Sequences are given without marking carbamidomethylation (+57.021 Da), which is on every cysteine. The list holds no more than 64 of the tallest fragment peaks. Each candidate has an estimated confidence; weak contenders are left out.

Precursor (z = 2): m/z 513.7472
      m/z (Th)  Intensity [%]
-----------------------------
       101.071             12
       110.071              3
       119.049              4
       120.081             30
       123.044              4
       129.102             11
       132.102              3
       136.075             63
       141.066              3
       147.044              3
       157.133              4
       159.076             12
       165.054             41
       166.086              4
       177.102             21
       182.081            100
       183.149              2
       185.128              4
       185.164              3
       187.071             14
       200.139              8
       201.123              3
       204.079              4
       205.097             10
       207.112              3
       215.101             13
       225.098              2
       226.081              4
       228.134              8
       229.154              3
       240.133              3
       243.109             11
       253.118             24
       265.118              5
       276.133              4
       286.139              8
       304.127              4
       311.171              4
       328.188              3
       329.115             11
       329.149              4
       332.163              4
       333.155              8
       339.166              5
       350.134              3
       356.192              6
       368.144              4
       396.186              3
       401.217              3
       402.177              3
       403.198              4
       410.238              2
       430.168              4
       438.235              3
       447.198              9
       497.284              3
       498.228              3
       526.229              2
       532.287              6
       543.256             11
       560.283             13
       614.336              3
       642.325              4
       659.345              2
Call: GFQNIVDAY
Certainty: 99%
Explained intensity: 70% | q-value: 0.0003 | Order not fixed by the main ion series: G1-F2
Fragment assignments:
182.081	y1+
253.118	y2+
368.144	y3+
205.097	b2+
333.155	b3+
447.198	b4+
560.283	b5+
659.345	b6+
350.134	y3-H2O+
430.168	b4-NH3+
543.256	b5-NH3+
642.325	b6-NH3+
177.102	a2+
532.287	a5+
159.076	internal DA-CO
187.071	internal DA
200.139	internal NI-CO
215.101	internal VD
228.134	internal NI
243.109	internal QN
276.133	internal FQ
286.139	internal VDA
328.188	internal IVD
356.192	internal QNI
101.071	immonium Q
120.081	immonium F
136.075	immonium Y

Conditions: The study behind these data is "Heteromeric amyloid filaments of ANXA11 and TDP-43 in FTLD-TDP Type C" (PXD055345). The material is from Homo sapiens. Digested with chymotrypsin. Measured on Q Exactive Plus (HCD).